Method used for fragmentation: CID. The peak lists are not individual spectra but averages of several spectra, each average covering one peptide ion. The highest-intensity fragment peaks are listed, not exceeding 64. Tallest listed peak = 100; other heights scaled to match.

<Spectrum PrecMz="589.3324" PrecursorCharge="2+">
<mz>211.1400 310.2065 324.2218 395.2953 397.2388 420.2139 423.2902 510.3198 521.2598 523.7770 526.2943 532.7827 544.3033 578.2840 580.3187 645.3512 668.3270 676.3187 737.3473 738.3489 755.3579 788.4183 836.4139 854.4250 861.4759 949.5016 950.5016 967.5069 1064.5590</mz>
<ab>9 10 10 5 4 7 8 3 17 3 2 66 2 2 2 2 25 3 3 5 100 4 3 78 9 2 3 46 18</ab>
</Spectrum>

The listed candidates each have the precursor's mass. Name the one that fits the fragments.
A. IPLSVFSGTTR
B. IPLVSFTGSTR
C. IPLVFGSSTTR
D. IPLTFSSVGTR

Answer: B

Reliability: 99%
Interpreted peaks: b2 211.1400; internal PLV 310.2065; b3 324.2218; a4 395.2953; internal PLVS 397.2388; y4 420.2139; b4 423.2902; b5 510.3198; y5 521.2598; y10-H2O++ 523.7770; y10++ 532.7827; internal PLVSF 544.3033; prec-H2O++ 580.3187; internal PLVSFT 645.3512; y6 668.3270; y7-H2O 737.3473; y7 755.3579; y8-H2O 836.4139; y8 854.4250; y9-H2O 949.5016; y9 967.5069; y10 1064.5590